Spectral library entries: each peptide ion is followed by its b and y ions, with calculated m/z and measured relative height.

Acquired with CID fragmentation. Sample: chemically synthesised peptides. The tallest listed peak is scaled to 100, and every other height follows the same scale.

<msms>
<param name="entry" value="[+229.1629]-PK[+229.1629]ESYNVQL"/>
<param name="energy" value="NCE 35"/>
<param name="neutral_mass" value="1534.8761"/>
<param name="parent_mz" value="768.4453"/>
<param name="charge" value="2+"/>
<mz>702.898 638.869 589.335 1276.730 1177.662 532.313 723.367 1063.619 813.523 684.481 450.781 900.555 473.272 636.335</mz>
<i>100.0 75.0 59.0 14.0 7.0 5.0 5.0 5.0 4.0 3.0 2.0 2.0 1.0 1.0</i>
<assignment>"b8++" "b7++" "b6++" "b7" "b6" "b5++" "y6" "b5" "b3" "b2" "b4++" "b4" "y4" "y5"</assignment>
</msms>

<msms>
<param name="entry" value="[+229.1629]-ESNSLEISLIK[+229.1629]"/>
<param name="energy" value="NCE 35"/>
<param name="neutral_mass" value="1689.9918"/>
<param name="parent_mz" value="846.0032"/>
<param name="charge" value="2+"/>
<mz>889.446 689.476 376.276 802.560 1002.531 1315.731 489.360 931.603 760.404 1089.562 1332.794 602.444 1202.647 647.320 359.213 560.288 1044.687 1131.719 1245.762 446.245</mz>
<i>100.0 96.0 87.0 72.0 67.0 60.0 46.0 44.0 36.0 35.0 34.0 33.0 31.0 30.0 24.0 20.0 20.0 20.0 16.0 9.0</i>
<assignment>"b6" "y4" "y1" "y5" "b7" "b10" "y2" "y6" "b5" "b8" "y10" "y3" "b9" "b4" "b1" "b3" "y7" "y8" "y9" "b2"</assignment>
</msms>

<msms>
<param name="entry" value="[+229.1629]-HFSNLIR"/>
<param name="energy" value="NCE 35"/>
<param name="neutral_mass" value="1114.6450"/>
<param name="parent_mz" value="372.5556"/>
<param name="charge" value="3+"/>
<mz>301.168 515.330 602.362 358.190 401.287 288.203 258.169 414.732 175.119 514.298 184.118 471.274 601.330 715.372 749.430 201.147 828.457</mz>
<i>100.0 85.0 42.0 41.0 41.0 37.0 26.0 24.0 13.0 9.0 8.0 4.0 4.0 4.0 3.0 2.0 1.0</i>
<assignment>"b3++" "y4" "y5" "b4++" "y3" "y2" "y4++" "b5++" "y1" "b2" "b1++" "b6++" "b3" "b4" "y6" "y3++" "b5"</assignment>
</msms>

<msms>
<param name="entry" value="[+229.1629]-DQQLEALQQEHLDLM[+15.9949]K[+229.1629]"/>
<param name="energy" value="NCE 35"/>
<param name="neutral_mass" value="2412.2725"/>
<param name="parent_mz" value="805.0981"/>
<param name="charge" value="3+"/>
<mz>1035.049 775.394 889.450 751.422 345.197 785.927 864.506 376.276 831.936 1027.562 636.395 914.478 1412.722 843.441 945.992 1001.565 601.314 750.408 1130.608 1155.621 1019.509 473.256 501.286 523.311 714.398 850.448 1283.679 629.837 693.866 906.990 1258.666</mz>
<i>100.0 93.8 93.8 81.2 68.8 62.5 56.2 50.0 50.0 50.0 43.8 37.5 37.5 31.2 31.2 31.2 25.0 25.0 25.0 25.0 18.8 12.5 12.5 12.5 12.5 12.5 12.5 6.2 6.2 6.2 6.2</i>
<assignment>"y15++" "b11++" "b13++" "y4" "b1" "y11++" "y5" "y1" "b12++" "b7" "y3" "b6" "b10" "b5" "b14++" "y6" "b3" "y10++" "y7" "b8" "b15++" "b2" "y6++" "y2" "b4" "y12++" "b9" "y8++" "y9++" "y13++" "y8"</assignment>
</msms>

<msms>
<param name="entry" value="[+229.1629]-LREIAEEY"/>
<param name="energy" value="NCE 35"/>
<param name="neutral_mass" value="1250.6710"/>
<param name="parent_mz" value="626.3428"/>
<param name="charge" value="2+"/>
<mz>535.806 471.285 406.763 941.562 1070.604 371.245 812.519 343.254 499.355 909.431 182.081 741.482 511.203</mz>
<i>100.0 32.0 10.0 9.0 6.0 4.0 4.0 3.0 3.0 3.0 2.0 2.0 1.0</i>
<assignment>"b7++" "b6++" "b5++" "b6" "b7" "b4++" "b5" "b1" "b2" "y7" "y1" "b4" "y4"</assignment>
</msms>

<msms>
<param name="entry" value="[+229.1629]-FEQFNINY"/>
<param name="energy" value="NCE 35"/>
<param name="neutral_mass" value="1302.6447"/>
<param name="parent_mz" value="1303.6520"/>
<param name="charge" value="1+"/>
<mz>1008.535 895.451 1122.578 781.408 634.340 506.281 798.378 523.251</mz>
<i>100.0 96.0 88.0 28.0 25.0 16.0 3.0 2.0</i>
<assignment>"b6" "b5" "b7" "b4" "b3" "b2" "y6" "y4"</assignment>
</msms>

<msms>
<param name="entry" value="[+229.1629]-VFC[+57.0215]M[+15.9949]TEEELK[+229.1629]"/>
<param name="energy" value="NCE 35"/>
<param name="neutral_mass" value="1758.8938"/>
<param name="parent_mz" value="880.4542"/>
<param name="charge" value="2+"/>
<mz>489.360 376.276 1431.670 747.445 329.239 618.402 1271.549 977.535 636.338 476.307 1384.633 1142.506 1013.463 1284.601 1124.571 783.373 642.804 884.421</mz>
<i>100.0 84.0 74.0 71.0 70.0 64.0 62.0 60.0 49.0 48.0 46.0 39.0 35.0 31.0 28.0 18.0 2.0 2.0</i>
<assignment>"y2" "y1" "y9" "y4" "b1" "y3" "b8" "y6" "b3" "b2" "b9" "b7" "b6" "y8" "y7" "b4" "y8++" "b5"</assignment>
</msms>

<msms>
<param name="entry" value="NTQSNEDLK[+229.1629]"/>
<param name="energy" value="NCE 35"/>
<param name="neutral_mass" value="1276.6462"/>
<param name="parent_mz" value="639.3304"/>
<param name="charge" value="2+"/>
<mz>604.387 376.276 934.504 489.360 531.785 582.309 847.472 733.429 902.385 674.274 1062.563 789.301 431.188 545.231 467.756 344.156 216.098 367.218</mz>
<i>100.0 96.9 73.2 42.3 40.2 39.2 37.1 24.7 18.6 14.4 14.4 12.4 11.3 11.3 9.3 7.2 6.2 3.1</i>
<assignment>"y3" "y1" "y6" "y2" "y7++" "y8++" "y5" "y4" "b8" "b6" "y7" "b7" "b4" "b5" "y6++" "b3" "b2" "y4++"</assignment>
</msms>

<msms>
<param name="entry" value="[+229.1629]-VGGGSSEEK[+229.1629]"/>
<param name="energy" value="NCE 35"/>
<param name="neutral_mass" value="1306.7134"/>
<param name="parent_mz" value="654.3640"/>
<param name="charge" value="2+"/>
<mz>979.489 376.276 505.318 932.452 803.410 329.239 922.468 721.393 587.335 634.361 865.446 386.260 443.282 808.425 674.367 500.303 490.248 361.200 433.227</mz>
<i>100.0 42.0 42.0 40.0 38.0 32.0 21.0 15.0 14.0 13.0 13.0 12.0 11.0 11.0 10.0 9.0 2.0 1.0 1.0</i>
<assignment>"y8" "y1" "y2" "b8" "b7" "b1" "y7" "y4" "b5" "y3" "y6" "b2" "b3" "y5" "b6" "b4" "y8++" "y4++" "y6++"</assignment>
</msms>